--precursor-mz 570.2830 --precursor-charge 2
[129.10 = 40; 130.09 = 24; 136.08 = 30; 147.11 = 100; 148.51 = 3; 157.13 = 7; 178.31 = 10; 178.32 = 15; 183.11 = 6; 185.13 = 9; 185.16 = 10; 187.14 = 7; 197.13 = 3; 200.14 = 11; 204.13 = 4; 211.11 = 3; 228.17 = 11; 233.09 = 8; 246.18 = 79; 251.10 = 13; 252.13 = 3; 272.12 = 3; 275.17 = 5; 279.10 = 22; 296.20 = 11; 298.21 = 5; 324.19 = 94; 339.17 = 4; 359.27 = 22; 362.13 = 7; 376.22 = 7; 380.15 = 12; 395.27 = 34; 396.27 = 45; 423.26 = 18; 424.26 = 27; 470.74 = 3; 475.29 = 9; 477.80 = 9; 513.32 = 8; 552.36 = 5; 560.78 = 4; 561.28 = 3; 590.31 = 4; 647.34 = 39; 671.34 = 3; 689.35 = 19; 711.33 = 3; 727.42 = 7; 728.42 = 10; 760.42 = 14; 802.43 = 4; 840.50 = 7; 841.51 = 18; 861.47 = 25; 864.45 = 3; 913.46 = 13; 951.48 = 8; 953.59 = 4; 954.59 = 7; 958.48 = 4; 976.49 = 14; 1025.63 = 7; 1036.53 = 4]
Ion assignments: y1-H2O 129.10 | y1-NH3 130.09 | Y immonium 136.08 | y1 147.11 | a2 251.10 | internal-GDV 272.12 | y2 275.17 | b2 279.10 | b3-H2O 362.13 | y3 376.22 | b3 380.15 | y4 475.29 | parent-H2O^2 561.28 | y5 590.31 | y6 647.34 | y7 760.42 | y8 861.47 | y9-H2O 958.48 | y9 976.49
Proposed sequence: YDTLGDVTQK (prob. 0.99)
Backbone bonds with an ion: 9 of 9; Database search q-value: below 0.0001; Neutral mass: 1138.551 Da; Order not shown by the fragments: none

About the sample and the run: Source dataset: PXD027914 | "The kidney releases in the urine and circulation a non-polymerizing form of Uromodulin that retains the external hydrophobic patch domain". For digestion, trypsin was used. Fragmentation | HCD.